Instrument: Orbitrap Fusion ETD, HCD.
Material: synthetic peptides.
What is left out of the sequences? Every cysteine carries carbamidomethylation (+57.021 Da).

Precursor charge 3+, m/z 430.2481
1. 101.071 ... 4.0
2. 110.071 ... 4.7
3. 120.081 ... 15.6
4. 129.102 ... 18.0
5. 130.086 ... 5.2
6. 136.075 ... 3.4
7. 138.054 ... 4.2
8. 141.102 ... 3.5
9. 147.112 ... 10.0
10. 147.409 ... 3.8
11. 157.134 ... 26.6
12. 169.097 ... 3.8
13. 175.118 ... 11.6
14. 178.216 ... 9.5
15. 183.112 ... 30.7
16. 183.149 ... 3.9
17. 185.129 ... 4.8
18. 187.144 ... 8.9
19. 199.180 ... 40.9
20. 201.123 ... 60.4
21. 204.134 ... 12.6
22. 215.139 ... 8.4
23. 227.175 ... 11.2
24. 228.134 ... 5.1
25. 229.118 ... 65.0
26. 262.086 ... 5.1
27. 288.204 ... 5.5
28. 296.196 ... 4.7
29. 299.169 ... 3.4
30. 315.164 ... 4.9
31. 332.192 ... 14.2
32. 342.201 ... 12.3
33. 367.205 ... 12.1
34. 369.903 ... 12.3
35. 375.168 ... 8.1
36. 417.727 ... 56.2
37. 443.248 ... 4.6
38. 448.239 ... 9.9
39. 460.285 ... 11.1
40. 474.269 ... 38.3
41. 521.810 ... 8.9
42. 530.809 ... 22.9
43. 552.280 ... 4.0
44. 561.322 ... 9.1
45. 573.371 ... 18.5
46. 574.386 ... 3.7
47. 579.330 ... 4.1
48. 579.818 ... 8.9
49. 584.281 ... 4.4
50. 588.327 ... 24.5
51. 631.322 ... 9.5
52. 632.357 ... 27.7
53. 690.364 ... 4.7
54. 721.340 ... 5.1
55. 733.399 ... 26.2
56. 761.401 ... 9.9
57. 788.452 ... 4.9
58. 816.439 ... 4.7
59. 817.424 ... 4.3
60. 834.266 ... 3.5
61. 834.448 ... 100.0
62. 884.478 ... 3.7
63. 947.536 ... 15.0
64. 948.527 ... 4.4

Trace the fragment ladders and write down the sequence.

The precursor is at m/z 430.2481, its charge is 3+, and its neutral mass is 1287.722 Da.

y series, read from the C-terminus, starting from water plus a proton (19.018):
y1 147.112: +128.094 = K
y2 204.134: +57.022 = G
y3 332.192: +128.058 = Q
y4 460.285: +128.093 = K
y5 573.371: +113.086 = L/I
y6 733.399: +160.028 = C(+57.02)
y7 834.448: +101.049 = T
y8 947.536: +113.088 = L/I
Delta (MH+ - last y): 341.19 = a gap of unknown composition

The b-ion series, read from the N-terminus, with a start of 1.007 (one proton):
b2 229.118: +228.111 = a gap consistent with D + L/I, or E + V, or M + P
b3 342.201: +113.083 = L/I

Combined: <gap 228.111>LLTCLKQGK. These steps give only the mass of each gap. L stands for leucine or isoleucine, which have the same mass.

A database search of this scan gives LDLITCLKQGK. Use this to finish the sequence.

Gap 228.111 -> LD (228.111)
Peptide mass: 1287.722 Da (calculated).

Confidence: 99%
Labelled peaks: 101.071 [Q immonium], 129.102 [y1-H2O], 130.086 [y1-NH3], 147.112 [y1], 187.144 [internal-IT-CO], 199.180 [internal-LI-CO], 201.123 [a2], 204.134 [y2], 215.139 [internal-IT], 227.175 [internal-LI], 229.118 [b2], 262.086 [internal-TC], 315.164 [y3-NH3], 332.192 [y3], 342.201 [b3], 367.205 [y6^2], 375.168 [internal-ITC], 417.727 [y7^2], 443.248 [internal-DLIT], 460.285 [y4], 474.269 [y8^2], 521.810 [y9-H2O^2], 530.809 [y9^2], 573.371 [y5], 588.327 [y10^2], 733.399 [y6], 816.439 [y7-H2O], 817.424 [y7-NH3], 834.448 [y7], 947.536 [y8], 948.527 [y8 iso1]